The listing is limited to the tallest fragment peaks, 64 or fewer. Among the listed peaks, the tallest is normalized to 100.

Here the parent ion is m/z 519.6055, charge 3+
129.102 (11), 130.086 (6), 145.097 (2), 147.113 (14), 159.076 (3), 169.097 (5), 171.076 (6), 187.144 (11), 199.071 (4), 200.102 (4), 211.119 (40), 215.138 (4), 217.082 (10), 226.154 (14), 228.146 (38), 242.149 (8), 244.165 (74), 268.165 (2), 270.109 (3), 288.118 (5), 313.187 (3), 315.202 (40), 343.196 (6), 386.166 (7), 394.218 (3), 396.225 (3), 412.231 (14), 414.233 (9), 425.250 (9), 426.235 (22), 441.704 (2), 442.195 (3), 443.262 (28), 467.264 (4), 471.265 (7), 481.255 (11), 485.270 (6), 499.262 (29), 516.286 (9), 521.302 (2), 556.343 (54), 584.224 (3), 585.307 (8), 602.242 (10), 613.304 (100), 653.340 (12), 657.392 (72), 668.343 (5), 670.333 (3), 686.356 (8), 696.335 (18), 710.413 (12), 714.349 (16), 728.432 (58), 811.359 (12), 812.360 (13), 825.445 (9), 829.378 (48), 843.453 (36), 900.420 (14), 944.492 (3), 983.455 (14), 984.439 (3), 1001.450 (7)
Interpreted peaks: y1 +K (147.113), y2 +P (244.165), y3 +A (315.202), y4 +Q (443.262), y5 +L (556.343), y6 +T (657.392), y7 +A (728.432), y8 +D (843.453), y9 +T (944.492), b2 +AR (228.146), b4 +PS (412.231), b5 +S (499.262), b6 +N (613.304), b7 +T (714.349), b8 +D (829.378), b9 +A (900.420), b10 +T (1001.450), y1-H2O (129.102), y1-NH3 (130.086), y2-H2O (226.154), y4-H2O (425.250), y4-NH3 (426.235), y7-H2O (710.413), y8-H2O (825.445), b2-NH3 (211.119), b4-H2O (394.218), b5-H2O (481.255), b7-H2O (696.335), b8-H2O (811.359), b8-NH3 (812.360), b9-H2O²⁺ (441.704), b9-NH3²⁺ (442.195), b10-H2O (983.455), b10-NH3 (984.439), a5 (471.265), a6 (585.307), a7 (686.356), int AP (169.097), int TL-CO (187.144), int TD-H2O (199.071), int QA (200.102), int TL (215.138), int TD (217.082), int LQ (242.149), int TDA-H2O (270.109), int TDA (288.118), int LQA (313.187), int TLQ (343.196), int PSSN (386.166), int ATLQ (414.233), int PSSNTD (602.242)
Rank 1: ARPSSNTDATLQAPK
Estimated confidence: 0.99
Calculated mass: 1555.7954 Da
Matched intensity: 94%
Bonds covered: 12 of 14
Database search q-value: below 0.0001
Protein match: NUP133 protein (SMACR_06181, A0A8S8ZYP3)
Location: 22-36
Taxon: Sordaria macrospora
Neutral mass: 1555.795 Da
Order not fixed by the main ion series: A1-R2, P3-S4

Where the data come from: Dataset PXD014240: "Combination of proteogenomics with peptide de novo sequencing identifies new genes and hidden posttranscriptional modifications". The analysed material came from Sordaria macrospora. Proteins were digested with trypsin.